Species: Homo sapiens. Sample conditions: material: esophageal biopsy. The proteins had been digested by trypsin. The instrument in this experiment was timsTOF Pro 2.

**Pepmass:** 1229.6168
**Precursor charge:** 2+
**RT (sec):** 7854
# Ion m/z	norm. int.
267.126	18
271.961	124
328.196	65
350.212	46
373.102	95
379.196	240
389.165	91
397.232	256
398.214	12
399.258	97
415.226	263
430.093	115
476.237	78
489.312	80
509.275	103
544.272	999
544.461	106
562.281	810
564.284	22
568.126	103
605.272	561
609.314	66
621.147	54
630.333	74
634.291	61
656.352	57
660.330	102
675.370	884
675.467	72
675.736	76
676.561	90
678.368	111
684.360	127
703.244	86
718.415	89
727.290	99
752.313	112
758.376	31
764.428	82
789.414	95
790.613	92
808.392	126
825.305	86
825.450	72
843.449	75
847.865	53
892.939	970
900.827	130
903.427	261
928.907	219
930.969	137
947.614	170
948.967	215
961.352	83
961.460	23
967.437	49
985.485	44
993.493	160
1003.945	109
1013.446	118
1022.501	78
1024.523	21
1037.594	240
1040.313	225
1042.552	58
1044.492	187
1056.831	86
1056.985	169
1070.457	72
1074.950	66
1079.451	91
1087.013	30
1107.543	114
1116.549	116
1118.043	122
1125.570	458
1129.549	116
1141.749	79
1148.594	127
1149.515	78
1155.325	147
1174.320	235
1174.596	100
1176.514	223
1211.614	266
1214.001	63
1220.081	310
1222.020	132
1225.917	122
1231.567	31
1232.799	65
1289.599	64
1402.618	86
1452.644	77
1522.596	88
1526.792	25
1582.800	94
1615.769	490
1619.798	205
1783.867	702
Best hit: (ac)-ALTSFLPAPTQLSQDQLEAEEK (fairly confident, 90%)
Modifications: acetylation on the N-terminus
Elemental formula: C108H172N26O39
Cleavages seen: 10 of 21
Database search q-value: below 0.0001
Protein: SNW domain-containing protein 1 (SNW1, Q13573)
Location: 2-23
Measured neutral mass: 2457.219 Da
Stretches of unproven order: A1-L2, T3-S4, P7-A8, P9-Q11, S13-Q14, D15-L17, A19-K22
Peak assignments:
415.226  b4
476.237  y4
544.272  b5-H2O
562.281  b5
605.272  y5
675.370  b6
808.392  y14 2+
825.450  b8-H2O
843.449  b8
948.967  y17 2+
961.460  y8
1022.501  y18 2+
1107.543  y20-H2O 2+
1116.549  y20 2+
1176.514  y10
1289.599  y11
1615.769  y14
1783.867  y16